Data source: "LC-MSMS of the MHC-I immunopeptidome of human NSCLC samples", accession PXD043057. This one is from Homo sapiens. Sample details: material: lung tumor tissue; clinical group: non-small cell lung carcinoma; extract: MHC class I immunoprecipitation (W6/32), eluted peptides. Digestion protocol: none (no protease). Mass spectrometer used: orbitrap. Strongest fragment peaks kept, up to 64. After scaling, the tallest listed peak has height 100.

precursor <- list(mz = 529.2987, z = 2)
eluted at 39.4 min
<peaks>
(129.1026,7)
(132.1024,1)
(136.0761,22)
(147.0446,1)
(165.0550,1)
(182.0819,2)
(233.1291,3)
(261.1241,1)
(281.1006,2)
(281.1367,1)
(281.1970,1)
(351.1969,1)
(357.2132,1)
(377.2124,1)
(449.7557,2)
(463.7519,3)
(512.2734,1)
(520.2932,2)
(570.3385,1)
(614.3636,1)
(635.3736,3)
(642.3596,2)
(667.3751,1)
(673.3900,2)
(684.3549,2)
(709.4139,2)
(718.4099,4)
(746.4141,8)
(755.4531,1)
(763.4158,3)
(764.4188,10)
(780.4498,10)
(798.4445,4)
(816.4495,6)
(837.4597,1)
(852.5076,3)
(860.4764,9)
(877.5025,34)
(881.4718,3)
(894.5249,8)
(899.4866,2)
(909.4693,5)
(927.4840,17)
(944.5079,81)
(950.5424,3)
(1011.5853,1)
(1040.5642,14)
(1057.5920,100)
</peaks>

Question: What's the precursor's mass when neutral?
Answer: 1056.583 Da, which is the difference m/z − 1.00728 multiplied by 2.

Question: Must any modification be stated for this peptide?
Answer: No, there is none to report.

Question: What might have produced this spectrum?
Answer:
#1 YPARRGPQL [confident]

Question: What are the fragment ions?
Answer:
1057.5920 → prec+
877.5025 → y8-NH3+
136.0761 → imm Y
780.4498 → y7-NH3+
894.5249 → y8+
909.4693 → b8-NH3+
798.4445 → b7+
635.3736 → int(PARRGP)
463.7519 → b8++
233.1291 → a2+
520.2932 → prec-H2O++
709.4139 → y6-NH3+
684.3549 → b6-NH3+
570.3385 → y5+
351.1969 → b6++
132.1024 → y1+
261.1241 → b2+
357.2132 → y3+

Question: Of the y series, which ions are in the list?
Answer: y1, y3, y5 and y8.

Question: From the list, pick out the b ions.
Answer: b2, b6, b7 and b8.

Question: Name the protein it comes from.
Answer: U5 small nuclear ribonucleoprotein 40 kDa protein (SNRNP40, Q96DI7), residues 158 to 166.

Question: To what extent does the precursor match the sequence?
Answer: Calculated m/z: 529.2987; error: 0.0 ppm.